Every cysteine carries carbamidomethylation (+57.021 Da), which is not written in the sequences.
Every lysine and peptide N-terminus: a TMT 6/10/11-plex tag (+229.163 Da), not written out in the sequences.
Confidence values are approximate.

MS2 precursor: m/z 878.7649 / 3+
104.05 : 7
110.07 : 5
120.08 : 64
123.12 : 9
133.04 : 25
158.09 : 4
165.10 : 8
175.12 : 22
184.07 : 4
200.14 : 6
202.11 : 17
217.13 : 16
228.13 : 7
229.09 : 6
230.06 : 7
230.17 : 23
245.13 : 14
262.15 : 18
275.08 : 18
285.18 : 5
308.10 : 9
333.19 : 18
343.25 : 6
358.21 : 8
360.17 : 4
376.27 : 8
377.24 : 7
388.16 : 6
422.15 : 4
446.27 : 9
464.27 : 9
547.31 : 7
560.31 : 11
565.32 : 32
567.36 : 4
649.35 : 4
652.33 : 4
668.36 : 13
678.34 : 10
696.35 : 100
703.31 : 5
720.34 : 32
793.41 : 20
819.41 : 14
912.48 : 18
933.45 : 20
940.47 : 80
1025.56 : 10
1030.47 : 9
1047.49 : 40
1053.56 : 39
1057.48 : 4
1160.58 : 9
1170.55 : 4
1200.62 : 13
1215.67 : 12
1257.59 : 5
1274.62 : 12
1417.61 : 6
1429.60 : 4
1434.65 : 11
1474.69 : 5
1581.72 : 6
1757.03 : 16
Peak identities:
175.12,y1+
262.15,y2+
333.19,y3+
446.27,y4+
560.31,y5+
720.34,y6+
819.41,y7+
933.45,y8+
1047.49,y9+
1160.58,y10+
1274.62,y11+
1434.65,y12+
1581.72,y13+
377.24,b1+
464.27,b2+
565.32,b3+
696.35,b4+
793.41,b5+
940.47,b6+
1053.56,b7+
1200.62,b8+
1474.69,b10+
158.09,y1-NH3+
703.31,y6-NH3+
1030.47,y9-NH3+
1257.59,y11-NH3+
1417.61,y12-NH3+
547.31,b3-H2O+
678.34,b4-H2O+
668.36,a4+
912.48,a6+
1025.56,a7+
200.14,internal NI-CO
217.13,internal PF-CO
228.13,internal NI
229.09,internal NN
245.13,internal PF
275.08,internal CN
308.10,internal FC
358.21,internal PFL
388.16,internal CNI
422.15,internal FCN
104.05,immonium M
120.08,immonium F
133.04,immonium C(cam)
230.17,tag ion
Assignment: FSTMPFLFCNINNVCNLASR - very strong
Modifications: only the fixed ones
Chemical formula: C113[13C]4H181N30[15N]O32S3
Theoretical neutral mass: 2633.2756 Da
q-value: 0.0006
Neutral mass: 2633.273 Da
Order not fixed by the main ion series: none

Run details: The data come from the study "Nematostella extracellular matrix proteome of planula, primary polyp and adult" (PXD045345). Origin (species): Nematostella vectensis. Recorded for this sample: material: decellularized mesoglea (extracellular matrix). The proteins underwent trypsin digestion. Instrument: Q Exactive.